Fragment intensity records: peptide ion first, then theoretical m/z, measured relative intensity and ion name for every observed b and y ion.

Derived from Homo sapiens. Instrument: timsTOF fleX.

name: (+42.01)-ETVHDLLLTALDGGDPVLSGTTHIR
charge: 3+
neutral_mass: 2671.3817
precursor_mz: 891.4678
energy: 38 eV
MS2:
    771.411;18 y7
    850.430;49 b7
    894.954;88 b17^2
    951.496;81 b18^2
    995.012;100 b19^2

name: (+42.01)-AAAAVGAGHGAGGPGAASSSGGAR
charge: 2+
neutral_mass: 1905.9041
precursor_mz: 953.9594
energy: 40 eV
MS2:
    447.231;51 y5
    621.295;100 y7
    876.432;52 b11
    917.444;24 y11
    1159.545;25 y15
    1353.625;25 y17

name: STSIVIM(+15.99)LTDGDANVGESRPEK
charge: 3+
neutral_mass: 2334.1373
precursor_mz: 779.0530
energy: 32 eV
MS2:
    276.119;35 b3
    373.196;30 y6^2
    373.208;22 y3
    389.203;9 b4
    529.309;16 y4
    543.781;29 y10^2
    616.341;23 y5
    629.805;44 y12^2
    687.318;15 y13^2
    737.842;100 y14^2
    745.384;23 y6
    748.391;14 b7
    794.384;27 y15^2
    802.405;14 y7
    861.475;9 b8
    901.474;9 y8
    973.978;26 y18^2
    1015.517;4 y9
    1030.520;30 y19^2
    1074.036;34 y20^2
    1086.554;4 y10
    1258.602;10 y12

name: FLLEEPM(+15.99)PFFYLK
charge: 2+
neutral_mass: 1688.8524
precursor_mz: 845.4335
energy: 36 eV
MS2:
    423.260;51 y3
    503.286;14 b4
    632.329;35 b5
    729.382;16 b6
    814.450;49 y6
    961.485;67 y7
    973.470;78 b8
    1058.538;100 y8
    1267.607;29 b10
    1316.623;80 y10
    1429.707;30 y11

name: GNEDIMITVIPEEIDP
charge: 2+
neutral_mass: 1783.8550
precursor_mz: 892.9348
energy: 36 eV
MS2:
    529.225;14 b5
    660.266;36 b6
    699.320;100 y6
    773.350;70 b7
    812.404;54 y7
    973.466;67 b9
    1012.520;54 y9
    1086.550;35 b10
    1125.604;88 y10

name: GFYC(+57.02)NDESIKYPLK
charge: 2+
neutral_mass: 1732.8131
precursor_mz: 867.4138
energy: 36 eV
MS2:
    368.160;79 b3
    520.313;19 y4
    528.191;73 b4
    648.408;98 y5
    761.492;100 y6
    1092.594;54 y9
    1206.636;48 y10
    1366.667;71 y11
    1377.578;85 b11

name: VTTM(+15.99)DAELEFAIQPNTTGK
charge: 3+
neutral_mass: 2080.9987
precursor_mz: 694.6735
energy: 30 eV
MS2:
    305.182;30 y3
    520.273;27 y5
    538.790;23 y10^2
    564.233;19 b5
    617.325;100 y6
    635.271;20 b6
    724.375;61 y13^2
    745.384;50 y7
    764.313;31 b7
    858.468;53 y8
    877.397;34 b8
    929.505;49 y9
    1006.440;30 b9
    1076.573;28 y10
    1153.508;18 b10
    1205.616;20 y11
    1224.545;24 b11
    1337.629;15 b12
    1465.688;5 b13

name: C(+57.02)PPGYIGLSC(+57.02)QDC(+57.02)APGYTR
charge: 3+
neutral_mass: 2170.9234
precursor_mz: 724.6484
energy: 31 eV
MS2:
    276.167;100 y2
    496.251;56 y4
    575.228;59 b5
    593.304;43 y5
    614.248;22 y10^2
    664.341;86 y6
    688.312;44 b6
    745.334;35 b7
    824.372;31 y7
    858.418;59 b8
    939.399;57 y8
    945.450;72 b9
    1067.458;49 y9
    1105.480;45 b10

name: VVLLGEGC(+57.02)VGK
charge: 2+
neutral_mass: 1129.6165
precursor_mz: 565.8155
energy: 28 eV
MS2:
    312.228;12 b3
    425.312;22 b4
    463.233;11 y4
    520.255;29 y5
    611.376;4 b6
    649.297;8 y6
    706.319;100 y7
    819.403;90 y8
    927.497;13 b9
    932.487;54 y9
    1031.555;36 y10

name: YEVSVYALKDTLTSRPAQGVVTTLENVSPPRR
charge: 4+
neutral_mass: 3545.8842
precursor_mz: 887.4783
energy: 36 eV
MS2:
    392.182;97 b3
    413.238;33 y7^2
    428.273;98 y3
    612.358;44 y5
    741.345;34 b6
    911.003;100 y17^2
    954.512;19 y8
    1168.589;30 b10
    1247.672;33 y23^2

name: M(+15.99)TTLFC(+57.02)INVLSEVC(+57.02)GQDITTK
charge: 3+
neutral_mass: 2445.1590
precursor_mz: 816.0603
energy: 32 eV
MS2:
    289.163;70 y5^2
    349.208;73 y3
    461.719;73 y8^2
    463.222;47 b4
    577.319;54 y5
    610.291;79 b5
    675.832;100 y12^2
    762.399;58 y7
    770.321;31 b6
    883.405;30 b7
    922.430;62 y8
    997.448;45 b8
    1021.498;29 y9
    1096.517;69 b9
    1150.541;13 y10
    1209.601;34 b10
    1237.573;10 y11
    1350.657;24 y12

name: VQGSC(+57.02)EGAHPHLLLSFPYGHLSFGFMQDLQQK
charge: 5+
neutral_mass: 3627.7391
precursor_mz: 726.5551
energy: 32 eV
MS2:
    285.156;92 b3
    403.230;71 y3
    445.724;93 y7^2
    516.314;56 y4
    547.769;35 y9^2
    580.749;78 b11^2
    631.341;92 y5
    637.291;56 b12^2
    693.833;52 b13^2
    721.361;62 y12^2
    750.375;57 b14^2
    759.400;38 y6
    793.891;100 b15^2
    867.425;77 b16^2
    890.440;40 y7
    926.378;68 b9
    948.459;56 y16^2
    1021.993;41 y17^2
    1025.994;66 b19^2
    1037.508;38 y8
    1065.509;57 y18^2
    1094.530;15 y9
    1122.051;37 y19^2
    1268.115;61 b23^2
    1441.714;67 y12